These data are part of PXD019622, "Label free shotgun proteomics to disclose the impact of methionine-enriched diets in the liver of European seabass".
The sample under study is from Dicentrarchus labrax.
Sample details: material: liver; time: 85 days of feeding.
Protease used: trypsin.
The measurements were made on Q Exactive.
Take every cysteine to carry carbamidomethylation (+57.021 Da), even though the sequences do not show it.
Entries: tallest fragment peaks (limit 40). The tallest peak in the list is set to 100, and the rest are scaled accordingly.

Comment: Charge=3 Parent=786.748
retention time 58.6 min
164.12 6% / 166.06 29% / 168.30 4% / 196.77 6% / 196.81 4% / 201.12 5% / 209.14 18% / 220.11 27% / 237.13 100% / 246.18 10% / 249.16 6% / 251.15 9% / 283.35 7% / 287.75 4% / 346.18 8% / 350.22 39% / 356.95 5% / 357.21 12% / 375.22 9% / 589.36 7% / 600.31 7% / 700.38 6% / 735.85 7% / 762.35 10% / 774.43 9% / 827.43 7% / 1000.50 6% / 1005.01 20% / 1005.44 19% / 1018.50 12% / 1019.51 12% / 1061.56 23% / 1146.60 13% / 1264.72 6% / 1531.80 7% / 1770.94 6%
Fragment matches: 209.14 -> a2, 237.13 -> b2, 246.18 -> y2, 251.15 -> internal HL, 350.22 -> b3, 357.21 -> y3-H2O, 375.22 -> y3, 589.36 -> y5, 600.31 -> b5, 700.38 -> y6-NH3, 774.43 -> y7, 827.43 -> b7, 1000.50 -> y9-H2O, 1005.01 -> y18²⁺, 1018.50 -> y9, 1019.51 -> y9 13C, 1061.56 -> y19²⁺, 1146.60 -> y10, 1531.80 -> y14
ID: VHLYSVQGNTLKDEGQTIEVK (99%)
Modifications: none
Monoisotopic mass: 2357.2227 Da
Share of listed intensity explained: 67%
Bonds covered: 10 of 20
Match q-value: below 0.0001
Residues whose order the peaks leave open: V1-H2, Y4-S5, V6-Q7, G8-L11, D13-E14, G15-Q16, T17-I18, V20-K21